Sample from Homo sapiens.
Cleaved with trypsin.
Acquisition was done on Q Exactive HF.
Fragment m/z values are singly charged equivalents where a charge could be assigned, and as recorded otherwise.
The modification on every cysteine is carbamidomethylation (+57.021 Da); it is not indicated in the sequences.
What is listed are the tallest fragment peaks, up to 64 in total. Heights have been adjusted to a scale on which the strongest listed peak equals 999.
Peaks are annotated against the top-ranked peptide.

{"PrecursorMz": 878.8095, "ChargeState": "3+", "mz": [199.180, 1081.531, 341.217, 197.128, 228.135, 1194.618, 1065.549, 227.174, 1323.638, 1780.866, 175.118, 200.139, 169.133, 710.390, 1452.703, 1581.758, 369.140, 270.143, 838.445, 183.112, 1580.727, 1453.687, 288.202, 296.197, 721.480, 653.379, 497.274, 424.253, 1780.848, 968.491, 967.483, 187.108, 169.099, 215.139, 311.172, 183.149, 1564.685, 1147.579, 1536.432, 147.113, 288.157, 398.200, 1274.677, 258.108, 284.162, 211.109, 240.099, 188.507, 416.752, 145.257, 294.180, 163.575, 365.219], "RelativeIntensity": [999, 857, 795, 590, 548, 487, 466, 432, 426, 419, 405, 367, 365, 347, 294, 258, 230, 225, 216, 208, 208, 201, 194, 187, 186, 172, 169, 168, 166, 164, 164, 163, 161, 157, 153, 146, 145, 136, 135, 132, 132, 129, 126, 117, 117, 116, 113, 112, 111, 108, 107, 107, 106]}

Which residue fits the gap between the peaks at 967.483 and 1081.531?
The interval measures 114.048 and matches asparagine (N), residue mass 114.043.

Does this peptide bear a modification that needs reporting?
No.

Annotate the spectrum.
175.118 y1, 288.202 y2, 653.379 y5, 710.390 y6, 838.445 y7, 967.483 y8, 1081.531 y9, 1194.618 y10, 1452.703 y12, 1780.866 y15, 227.174 b2, 341.217 b3, 199.180 a2, 187.108 int(SV), 197.128 int(LT-H2O), 200.139 int(IN-CO), 215.139 int(LT), 228.135 int(IN), 240.099 int(QE-H2O), 258.108 int(QE), 968.491 y8 isotope

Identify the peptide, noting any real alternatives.
IINLTSVLSLQEEINEQGHEVLR
How sure: 99%
Lower-ranked matches: none

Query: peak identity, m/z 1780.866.
At m/z 1780.866: y15, corresponding to the last 15 residues (SLQEEINEQGHEVLR), charge 1+.

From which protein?
DNA mismatch repair protein Mlh1 (MLH1, P40692), residues 500 to 522.